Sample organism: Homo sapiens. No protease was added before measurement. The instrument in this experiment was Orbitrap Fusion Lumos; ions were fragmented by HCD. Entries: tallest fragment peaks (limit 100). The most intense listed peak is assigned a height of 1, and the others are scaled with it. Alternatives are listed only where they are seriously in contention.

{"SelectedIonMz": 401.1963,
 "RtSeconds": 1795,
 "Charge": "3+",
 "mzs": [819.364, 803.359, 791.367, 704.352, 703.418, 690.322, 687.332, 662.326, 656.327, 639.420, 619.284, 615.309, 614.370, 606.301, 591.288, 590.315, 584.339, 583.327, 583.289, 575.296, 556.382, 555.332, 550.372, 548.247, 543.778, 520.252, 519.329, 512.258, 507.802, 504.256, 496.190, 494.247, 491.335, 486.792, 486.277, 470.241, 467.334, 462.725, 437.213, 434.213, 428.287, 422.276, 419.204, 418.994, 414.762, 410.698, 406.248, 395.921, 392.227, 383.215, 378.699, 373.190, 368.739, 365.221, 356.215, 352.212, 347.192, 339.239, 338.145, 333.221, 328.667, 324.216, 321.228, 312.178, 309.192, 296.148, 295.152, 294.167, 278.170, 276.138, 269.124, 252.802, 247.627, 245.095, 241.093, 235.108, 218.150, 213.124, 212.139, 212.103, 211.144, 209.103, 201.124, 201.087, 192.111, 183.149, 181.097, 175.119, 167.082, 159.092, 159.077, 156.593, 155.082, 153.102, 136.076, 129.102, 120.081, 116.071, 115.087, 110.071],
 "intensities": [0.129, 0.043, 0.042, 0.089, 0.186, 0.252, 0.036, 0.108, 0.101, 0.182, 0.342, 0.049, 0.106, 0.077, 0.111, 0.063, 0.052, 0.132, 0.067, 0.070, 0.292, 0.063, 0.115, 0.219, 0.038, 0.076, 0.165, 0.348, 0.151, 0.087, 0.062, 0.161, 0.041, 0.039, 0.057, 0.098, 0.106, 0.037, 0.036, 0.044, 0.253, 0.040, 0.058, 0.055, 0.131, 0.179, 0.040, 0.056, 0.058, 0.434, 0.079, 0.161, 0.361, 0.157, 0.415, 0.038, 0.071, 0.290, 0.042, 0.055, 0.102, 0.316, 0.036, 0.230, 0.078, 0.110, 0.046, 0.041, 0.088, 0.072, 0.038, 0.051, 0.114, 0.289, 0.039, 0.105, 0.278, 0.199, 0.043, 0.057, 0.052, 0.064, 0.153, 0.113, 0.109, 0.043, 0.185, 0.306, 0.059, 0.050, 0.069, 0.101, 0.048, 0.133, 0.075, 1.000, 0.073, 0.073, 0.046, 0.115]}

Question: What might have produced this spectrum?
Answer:
1) DFREAAEAHR (99%)

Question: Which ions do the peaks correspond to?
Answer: 110.071 [imm. H]; 120.081 [imm. F]; 156.593 [y2^2]; 175.119 [y1]; 192.111 [y3^2]; 235.108 [a2]; 245.095 [b2-18]; 247.627 [y4-18^2]; 294.167 [y2-18]; 295.152 [y2-17]; 312.178 [y2]; 338.145 [int EAH]; 383.215 [y3]; 419.204 [b3]; 470.241 [y8^2]; 494.247 [y4-18]; 504.256 [int FREA]; 512.258 [y4]; 520.252 [a4]; 543.778 [y9^2]; 548.247 [b4]; 583.289 [y5]; 591.288 [a5]; 619.284 [b5]; 662.326 [a6]; 690.322 [b6]; 791.367 [a7]; 819.364 [b7]

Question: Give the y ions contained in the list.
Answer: y1, y2, y3, y4, y5, y8 and y9.

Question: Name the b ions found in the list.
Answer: b3, b4, b5, b6 and b7.

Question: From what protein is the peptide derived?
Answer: Methionine aminopeptidase 2 (METAP2, P50579), residues 168 to 177.

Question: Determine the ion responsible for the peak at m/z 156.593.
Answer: The identity of the m/z 156.593 peak is y2^2: the last 2 residues (HR), charge 2+.